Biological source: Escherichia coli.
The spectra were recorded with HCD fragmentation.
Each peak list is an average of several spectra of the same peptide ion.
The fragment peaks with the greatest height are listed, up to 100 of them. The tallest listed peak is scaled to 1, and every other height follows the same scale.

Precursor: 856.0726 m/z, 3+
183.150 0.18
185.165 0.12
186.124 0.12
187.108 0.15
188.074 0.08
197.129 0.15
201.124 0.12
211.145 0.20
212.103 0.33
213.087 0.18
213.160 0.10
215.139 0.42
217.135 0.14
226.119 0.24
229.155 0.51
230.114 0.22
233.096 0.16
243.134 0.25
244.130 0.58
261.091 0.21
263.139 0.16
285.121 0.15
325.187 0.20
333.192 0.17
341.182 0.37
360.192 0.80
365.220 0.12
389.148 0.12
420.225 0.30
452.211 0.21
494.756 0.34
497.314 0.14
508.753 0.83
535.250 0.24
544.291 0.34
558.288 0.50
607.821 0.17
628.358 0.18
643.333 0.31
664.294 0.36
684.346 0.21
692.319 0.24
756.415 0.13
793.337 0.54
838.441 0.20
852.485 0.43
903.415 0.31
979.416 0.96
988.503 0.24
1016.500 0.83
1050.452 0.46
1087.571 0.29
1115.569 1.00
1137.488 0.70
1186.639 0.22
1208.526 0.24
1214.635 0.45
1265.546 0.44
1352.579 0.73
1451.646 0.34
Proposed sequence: MEQFRPNLVVSGASAWEEDSWK
Assignment confidence: 99%
Formula: C114H168N30O36S | Calculated monoisotopic mass: 2565.1958 Da | Bond coverage: 17 of 21
Assigned peaks:
b9 1115.569
y7 979.416
b8 1016.500
b8(2+) 508.753
y12 1352.579
y9 1137.488
int(VSG) 244.130
y6 793.337
b9(2+) 558.288
y8 1050.452
b10 1214.635
y11 1265.546
y5 664.294
y13 1451.646
int(PN) 212.103
b7 903.415
y3 420.225
a9 1087.571
y4 535.250
y10 1208.526
a8 988.503
b5 692.319
int(VSG-H2O) 226.119
a10 1186.639
int(ASA) 230.114
b2 261.091
b7(2+) 452.211
int(PNL) 325.187
y2 333.192
b10(2+) 607.821
a2 233.096
int(VS) 187.108
int(LV-CO) 185.165
b3 389.148
int(LV) 213.160